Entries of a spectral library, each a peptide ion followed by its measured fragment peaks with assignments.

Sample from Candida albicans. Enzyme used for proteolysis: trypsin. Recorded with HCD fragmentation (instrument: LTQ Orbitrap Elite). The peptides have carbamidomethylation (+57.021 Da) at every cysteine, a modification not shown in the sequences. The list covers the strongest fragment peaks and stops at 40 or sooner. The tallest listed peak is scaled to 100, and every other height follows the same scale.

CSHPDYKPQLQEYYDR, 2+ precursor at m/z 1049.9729
• 110.072 Th, 100 Imm-H
• 116.722 Th, 6
• 129.103 Th, 17
• 136.076 Th, 6 Imm-Y
• 138.067 Th, 11
• 175.120 Th, 46 y1
• 213.088 Th, 18 int. PD
• 232.120 Th, 5
• 235.120 Th, 11 int. HP
• 258.100 Th, 8
• 292.167 Th, 10 int. YK
• 323.130 Th, 9
• 332.137 Th, 9
• 337.109 Th, 7
• 349.110 Th, 13
• 350.148 Th, 8 int. HPD
• 355.120 Th, 6
• 367.120 Th, 60 b3-H2O
• 376.152 Th, 16 int. PDY
• 385.131 Th, 67 b3
• 504.248 Th, 16 int. PDYK
• 597.212 Th, 25 b5
• 616.276 Th, 13 y4
• 732.280 Th, 10 a6
• 751.870 Th, 5 y11^2
• 760.274 Th, 12 b6
• 857.911 Th, 17 y13^2
• 858.412 Th, 20 y13^2 13C
• 873.378 Th, 7 y6
• 888.369 Th, 19 b7
• 917.435 Th, 10 y14-H2O^2
• 926.441 Th, 12 y14^2
• 986.460 Th, 6 y7
• 1041.469 Th, 19 p-NH3^2
• 1052.509 Th, 10
• 1211.575 Th, 95 y9
• 1339.670 Th, 15 y10
• 1502.734 Th, 26 y11
• 1617.762 Th, 7 y12
• 1714.818 Th, 61 y13
ID confidence: very high

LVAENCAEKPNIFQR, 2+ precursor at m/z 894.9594
• 110.072 Th, 19
• 129.103 Th, 17
• 147.114 Th, 9
• 175.120 Th, 24 y1
• 185.166 Th, 42 a2
• 201.088 Th, 12 int. AE
• 213.161 Th, 34 b2
• 226.156 Th, 11 int. KP
• 240.136 Th, 12
• 254.152 Th, 22
• 261.157 Th, 14
• 284.199 Th, 18 b3
• 303.179 Th, 9 y2
• 315.133 Th, 9 int. AEN
• 339.241 Th, 20
• 360.226 Th, 11
• 367.236 Th, 45
• 431.264 Th, 23
• 450.249 Th, 22 y3
• 466.306 Th, 35
• 475.163 Th, 9 int. AENC
• 530.334 Th, 14
• 537.344 Th, 35
• 636.413 Th, 9
• 688.846 Th, 18 y11^2
• 753.366 Th, 13 y12^2
• 758.382 Th, 9
• 774.430 Th, 100 y6
• 788.885 Th, 42 y13^2
• 879.540 Th, 14
• 886.452 Th, 13 p-NH3^2
• 896.586 Th, 94
• 896.949 Th, 12
• 897.553 Th, 10
• 902.526 Th, 31 y7
• 1031.572 Th, 22 y8
• 1102.608 Th, 26 y9
• 1262.635 Th, 15 y10
• 1376.680 Th, 17 y11
• 1576.772 Th, 13 y13
ID confidence: very high

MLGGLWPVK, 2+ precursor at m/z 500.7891
• 101.072 Th, 8
• 102.056 Th, 8
• 104.054 Th, 53 Imm-M
• 110.072 Th, 13
• 120.082 Th, 69
• 129.103 Th, 31 y1-H2O
• 130.087 Th, 18 y1-NH3
• 136.077 Th, 23
• 143.119 Th, 10
• 147.114 Th, 39 y1
• 148.077 Th, 7
• 157.135 Th, 8
• 159.093 Th, 38 Imm-W
• 169.134 Th, 20 int. PV-CO
• 172.117 Th, 48
• 173.131 Th, 19
• 175.120 Th, 14
• 185.130 Th, 7
• 187.145 Th, 13
• 197.130 Th, 19 int. PV
• 199.182 Th, 6
• 201.125 Th, 14
• 215.140 Th, 8
• 217.138 Th, 100 a2
• 221.129 Th, 9
• 228.136 Th, 9 int. LGG
• 233.166 Th, 15
• 245.133 Th, 10 b2
• 246.182 Th, 8 y2
• 258.147 Th, 9
• 299.062 Th, 7
• 316.152 Th, 6
• 343.236 Th, 64 y3
• 423.226 Th, 8
• 456.213 Th, 6
• 529.318 Th, 9 y4
• 739.347 Th, 24
• 756.446 Th, 37 y7
• 869.529 Th, 11 y8
• 885.441 Th, 11
ID confidence: very high

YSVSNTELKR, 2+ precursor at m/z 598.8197
• 101.072 Th, 7
• 102.056 Th, 5 Imm-E
• 110.072 Th, 10
• 119.050 Th, 5
• 129.103 Th, 32
• 130.087 Th, 10
• 136.076 Th, 100 Imm-Y
• 147.114 Th, 22
• 159.114 Th, 23 int. SV-CO
• 175.120 Th, 35 y1
• 178.087 Th, 10
• 187.109 Th, 12 int. SV
• 201.124 Th, 5
• 216.099 Th, 5 int. NT
• 223.109 Th, 39 a2
• 233.094 Th, 19 b2-H2O
• 235.120 Th, 6
• 243.135 Th, 21 int. EL
• 244.167 Th, 5
• 246.182 Th, 12
• 251.104 Th, 32 b2
• 303.216 Th, 5 y2
• 310.178 Th, 5
• 332.162 Th, 10 b3-H2O
• 356.220 Th, 18
• 359.267 Th, 9
• 416.300 Th, 9 y3
• 424.238 Th, 14 y7^2
• 473.772 Th, 10 y8^2
• 485.311 Th, 8
• 517.288 Th, 10 y9^2
• 545.343 Th, 8 y4
• 646.392 Th, 15 y5
• 743.408 Th, 6 y6-NH3
• 760.435 Th, 20 y6
• 830.445 Th, 11 y7-NH3
• 847.468 Th, 80 y7
• 946.536 Th, 28 y8
• 1016.547 Th, 5 y9-NH3
• 1033.570 Th, 22 y9
ID confidence: very high

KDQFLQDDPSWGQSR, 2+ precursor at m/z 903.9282
• 120.082 Th, 8 Imm-F
• 129.103 Th, 19
• 136.076 Th, 6
• 175.120 Th, 14 y1
• 185.129 Th, 7
• 226.120 Th, 7 b2-H2O
• 244.095 Th, 12 int. DQ
• 244.131 Th, 12 b2
• 275.082 Th, 11
• 298.214 Th, 17
• 354.179 Th, 7 b3-H2O
• 355.164 Th, 7 b3-NH3
• 357.161 Th, 6
• 367.200 Th, 9
• 369.254 Th, 8
• 372.191 Th, 8 b3
• 391.163 Th, 9 int. DQF
• 424.222 Th, 21
• 426.276 Th, 8
• 447.234 Th, 10 y4
• 495.261 Th, 23
• 504.238 Th, 6
• 589.339 Th, 9
• 604.350 Th, 7 a5
• 608.344 Th, 10
• 632.345 Th, 8 b5
• 817.400 Th, 97 y7
• 875.427 Th, 7 b7
• 895.420 Th, 8 p-NH3^2
• 905.562 Th, 100
• 906.425 Th, 6
• 906.543 Th, 9
• 932.427 Th, 13 y8
• 990.459 Th, 15 b8
• 1047.453 Th, 16 y9
• 1175.514 Th, 20 y10
• 1265.594 Th, 7
• 1288.601 Th, 17 y11
• 1425.619 Th, 10
• 1435.670 Th, 9 y12
ID confidence: very high

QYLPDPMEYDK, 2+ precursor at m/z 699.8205
• 101.072 Th, 33 a1
• 110.072 Th, 61
• 120.082 Th, 69
• 129.103 Th, 92 y1-H2O
• 130.087 Th, 27 y1-NH3
• 136.076 Th, 100 Imm-Y
• 141.103 Th, 26
• 147.114 Th, 52 y1
• 169.098 Th, 42
• 173.130 Th, 35
• 175.120 Th, 47
• 185.166 Th, 31
• 201.125 Th, 33
• 211.146 Th, 28
• 213.088 Th, 43
• 213.161 Th, 30
• 215.140 Th, 28
• 238.120 Th, 25
• 246.125 Th, 50
• 247.109 Th, 60
• 256.131 Th, 72
• 264.136 Th, 91 a2
• 274.119 Th, 60 b2-H2O
• 292.131 Th, 68 b2
• 334.157 Th, 29
• 358.145 Th, 32 int. PME
• 362.152 Th, 31
• 387.203 Th, 25 b3-H2O
• 405.215 Th, 32 b3
• 425.204 Th, 26 y3
• 486.296 Th, 56
• 577.266 Th, 25
• 738.383 Th, 28
• 782.342 Th, 99 y6
• 789.415 Th, 38
• 800.420 Th, 29
• 901.468 Th, 72
• 937.443 Th, 71
• 994.426 Th, 55 y8
• 1014.553 Th, 47
ID confidence: very high